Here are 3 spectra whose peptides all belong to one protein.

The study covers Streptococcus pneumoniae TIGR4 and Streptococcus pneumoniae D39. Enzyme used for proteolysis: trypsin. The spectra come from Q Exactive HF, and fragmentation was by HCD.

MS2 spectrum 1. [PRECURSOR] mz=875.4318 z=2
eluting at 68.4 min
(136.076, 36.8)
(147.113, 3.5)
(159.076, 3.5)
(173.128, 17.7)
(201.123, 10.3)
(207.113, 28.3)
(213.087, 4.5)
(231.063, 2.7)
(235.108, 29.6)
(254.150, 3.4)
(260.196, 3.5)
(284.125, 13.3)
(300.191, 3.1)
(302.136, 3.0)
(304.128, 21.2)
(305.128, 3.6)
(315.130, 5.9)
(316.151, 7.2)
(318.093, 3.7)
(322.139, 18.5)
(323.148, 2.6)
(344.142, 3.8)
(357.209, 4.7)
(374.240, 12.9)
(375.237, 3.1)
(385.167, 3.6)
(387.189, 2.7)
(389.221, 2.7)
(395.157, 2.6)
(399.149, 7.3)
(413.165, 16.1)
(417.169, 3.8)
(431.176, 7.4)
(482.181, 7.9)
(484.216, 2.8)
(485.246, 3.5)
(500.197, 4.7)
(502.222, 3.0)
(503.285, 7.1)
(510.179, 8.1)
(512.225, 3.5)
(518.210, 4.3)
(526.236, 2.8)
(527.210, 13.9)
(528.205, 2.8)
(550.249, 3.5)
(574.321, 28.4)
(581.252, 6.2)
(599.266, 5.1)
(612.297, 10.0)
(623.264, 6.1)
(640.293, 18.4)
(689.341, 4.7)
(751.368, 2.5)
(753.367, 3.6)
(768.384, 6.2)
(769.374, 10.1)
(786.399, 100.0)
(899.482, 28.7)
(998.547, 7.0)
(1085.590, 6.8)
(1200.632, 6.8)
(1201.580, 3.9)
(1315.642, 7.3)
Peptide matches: {"YASLDDSVIPDAENLK": "very high, 99%"}
Annotation:
147.113  y1+
260.196  y2+
374.240  y3+
503.285  y4+
574.321  y5+
689.341  y6+
786.399  y7+
899.482  y8+
998.547  y9+
1085.590  y10+
1315.642  y12+
235.108  b2+
322.139  b3+
550.249  b5+
357.209  y3-NH3+
768.384  y7-H2O+
769.374  y7-NH3+
304.128  b3-H2O+
207.113  a2+
159.076  internal AS
173.128  internal SL-CO
201.123  internal SL
213.087  internal PD
231.063  internal DD
284.125  internal PDA
300.191  internal SVI
302.136  internal DSV
315.130  internal AEN
316.151  internal SLD
318.093  internal DDS
344.142  internal LDD
387.189  internal ASLD
413.165  internal PDAE
431.176  internal SLDD
527.210  internal PDAEN
640.293  internal PDAENL
136.076  imm. Y

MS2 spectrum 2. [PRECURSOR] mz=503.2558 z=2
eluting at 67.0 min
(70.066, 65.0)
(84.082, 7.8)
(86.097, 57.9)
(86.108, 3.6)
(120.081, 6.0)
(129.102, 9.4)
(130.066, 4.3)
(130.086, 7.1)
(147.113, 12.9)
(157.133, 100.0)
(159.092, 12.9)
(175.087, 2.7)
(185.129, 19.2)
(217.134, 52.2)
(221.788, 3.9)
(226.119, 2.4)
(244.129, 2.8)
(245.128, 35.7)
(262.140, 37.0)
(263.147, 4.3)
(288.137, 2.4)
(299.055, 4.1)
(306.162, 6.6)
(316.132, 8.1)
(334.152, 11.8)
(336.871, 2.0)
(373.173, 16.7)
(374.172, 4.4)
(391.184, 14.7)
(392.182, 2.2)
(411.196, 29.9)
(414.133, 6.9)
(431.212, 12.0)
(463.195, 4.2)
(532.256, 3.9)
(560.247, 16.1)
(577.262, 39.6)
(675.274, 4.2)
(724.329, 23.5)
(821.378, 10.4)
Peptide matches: {"ALPFWEDK": "very high, 99%"}
Annotation:
147.113  y1+
262.140  y2+
391.184  y3+
577.262  y4+
724.329  y5+
821.378  y6+
411.196  y6++
185.129  b2+
129.102  y1-H2O+
130.086  y1-NH3+
244.129  y2-H2O+
373.173  y3-H2O+
157.133  a2+
217.134  internal PF-CO
245.128  internal PF
288.137  internal WE-CO
316.132  internal WE
431.212  internal PFW
463.195  internal FWE
675.274  internal PFWED
70.066  imm. P
84.082  imm. K-NH3
86.097  imm. L/I
120.081  imm. F
159.092  imm. W

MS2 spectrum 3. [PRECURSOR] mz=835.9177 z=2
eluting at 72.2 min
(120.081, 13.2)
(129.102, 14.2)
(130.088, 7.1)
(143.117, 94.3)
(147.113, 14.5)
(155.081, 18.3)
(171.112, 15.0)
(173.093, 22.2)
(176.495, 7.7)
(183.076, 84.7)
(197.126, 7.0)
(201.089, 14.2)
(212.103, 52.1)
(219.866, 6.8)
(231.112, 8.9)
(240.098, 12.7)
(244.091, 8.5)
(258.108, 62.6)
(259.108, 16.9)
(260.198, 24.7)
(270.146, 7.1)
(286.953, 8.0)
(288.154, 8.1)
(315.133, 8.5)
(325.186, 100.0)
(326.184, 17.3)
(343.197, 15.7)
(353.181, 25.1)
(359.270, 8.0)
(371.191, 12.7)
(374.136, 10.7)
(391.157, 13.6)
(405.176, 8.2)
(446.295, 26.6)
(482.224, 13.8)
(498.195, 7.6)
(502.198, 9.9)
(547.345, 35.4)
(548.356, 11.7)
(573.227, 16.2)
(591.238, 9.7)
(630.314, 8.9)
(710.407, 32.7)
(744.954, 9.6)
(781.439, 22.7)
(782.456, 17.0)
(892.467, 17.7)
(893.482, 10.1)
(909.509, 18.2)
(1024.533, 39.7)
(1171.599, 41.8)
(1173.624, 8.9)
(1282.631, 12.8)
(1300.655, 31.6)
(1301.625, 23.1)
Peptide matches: {"EAGIEFDQAYTSVLK": "very high, 99%"}
Annotation:
147.113  y1+
260.198  y2+
359.270  y3+
446.295  y4+
547.345  y5+
710.407  y6+
781.439  y7+
909.509  y8+
1024.533  y9+
1171.599  y10+
1300.655  y11+
201.089  b2+
258.108  b3+
371.191  b4+
129.102  y1-H2O+
130.088  y1-NH3+
892.467  y8-NH3+
1282.631  y11-H2O+
183.076  b2-H2O+
240.098  b3-H2O+
353.181  b4-H2O+
482.224  b5-H2O+
173.093  a2+
343.197  a4+
143.117  internal GI-CO
171.112  internal GI
244.091  internal DQ
270.146  internal TSV-H2O
288.154  internal TSV
315.133  internal DQA
120.081  imm. F

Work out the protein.
2,3-bisphosphoglycerate-dependent phosphoglycerate mutase (gpmA, Q04JB4, Streptococcus pneumoniae).

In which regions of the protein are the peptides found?
EAGIEFDQAYTSVLK (45-59), YASLDDSVIPDAENLK (138-153), ALPFWEDK (159-166).

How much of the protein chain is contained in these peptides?
39 of 230 residues covered (17%).